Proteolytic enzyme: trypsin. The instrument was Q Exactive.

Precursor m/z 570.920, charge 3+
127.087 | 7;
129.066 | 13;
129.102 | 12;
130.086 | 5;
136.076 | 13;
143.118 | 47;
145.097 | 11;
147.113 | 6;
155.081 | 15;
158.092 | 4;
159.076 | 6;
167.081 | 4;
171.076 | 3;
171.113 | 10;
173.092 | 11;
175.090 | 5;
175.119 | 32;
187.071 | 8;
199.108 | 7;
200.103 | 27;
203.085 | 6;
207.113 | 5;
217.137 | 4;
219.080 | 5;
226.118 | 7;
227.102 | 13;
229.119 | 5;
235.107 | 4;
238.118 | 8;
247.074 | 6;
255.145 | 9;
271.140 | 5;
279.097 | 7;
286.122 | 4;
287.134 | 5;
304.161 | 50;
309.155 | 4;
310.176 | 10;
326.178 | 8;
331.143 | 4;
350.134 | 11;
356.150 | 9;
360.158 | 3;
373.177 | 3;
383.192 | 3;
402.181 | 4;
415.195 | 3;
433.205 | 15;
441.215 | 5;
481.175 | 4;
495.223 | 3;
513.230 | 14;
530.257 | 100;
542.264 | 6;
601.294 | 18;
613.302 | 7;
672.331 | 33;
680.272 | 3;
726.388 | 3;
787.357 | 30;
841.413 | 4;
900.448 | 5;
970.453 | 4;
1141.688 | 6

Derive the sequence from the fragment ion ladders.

The neutral mass of the precursor (m/z 570.920, 3+) is 1709.738 Da.

y ions in order from the C-terminus, measured from water plus a proton (19.018):
y1 175.119: +156.101 = R
y2 304.161: +129.042 = E
y3 433.205: +129.044 = E
y4 530.257: +97.052 = P
y5 601.294: +71.037 = A
y6 672.331: +71.037 = A
y7 787.357: +115.026 = D
y8 900.448: +113.091 = L/I
Last y -> MH+ (whole peptide): 810.30 = a gap that this step does not resolve

b series from the N-terminal end, starting value H+ (1.007):
b(n) 129.066: +128.059 = a mass that would fit Q, or A + G
b(n) 200.103: +71.037 = A
b(n) 331.143: +131.040 = M
b(n) 402.181: +71.038 = A
b(n) 680.272: +278.091 = a mass that would fit D + Y, or F + M, or M + M(+15.99)

Across the two ladders, b 680.272 to the complement of y 900.448: 131.03 = M

Result: <128.059>AMA<278.091>MLDAAPEER, incomplete where a mass is shown. L stands for leucine or isoleucine, which have the same mass.

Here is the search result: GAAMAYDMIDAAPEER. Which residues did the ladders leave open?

128.059 Da is GA, whose residues add up to 128.059.
278.091 Da is YD, whose residues add up to 278.090.
The peptide's calculated mass is 1709.739 Da.

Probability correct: 99%
Assignments:
m/z 175.119: y1
m/z 304.161: y2
m/z 433.205: y3
m/z 530.257: y4
m/z 601.294: y5
m/z 672.331: y6
m/z 787.357: y7
m/z 900.448: y8
m/z 129.066: b2
m/z 200.103: b3
m/z 331.143: b4
m/z 402.181: b5
m/z 680.272: b7
m/z 158.092: y1-NH3
m/z 287.134: y2-NH3
m/z 415.195: y3-H2O
m/z 513.230: y4-NH3
m/z 159.076: int DA-CO
m/z 175.090: int AM-CO
m/z 187.071: int DA
m/z 199.108: int PE-CO
m/z 203.085: int AM
m/z 207.113: int AY-CO
m/z 219.080: int DM-CO
m/z 227.102: int PE
m/z 229.119: int ID
m/z 235.107: int AY
m/z 247.074: int DM
m/z 279.097: int YD
m/z 350.134: int AYD
m/z 360.158: int DMI
m/z 481.175: int MAYD
m/z 136.076: immonium Y
Looks chimeric with: GIEDIATMYK, charge 2, m/z 570.78; its peaks: y1 147.113, b2 171.113, y2 310.176, y3 441.215, y4 542.264, y5 613.302, y6 726.388, y7 841.413, y8 970.453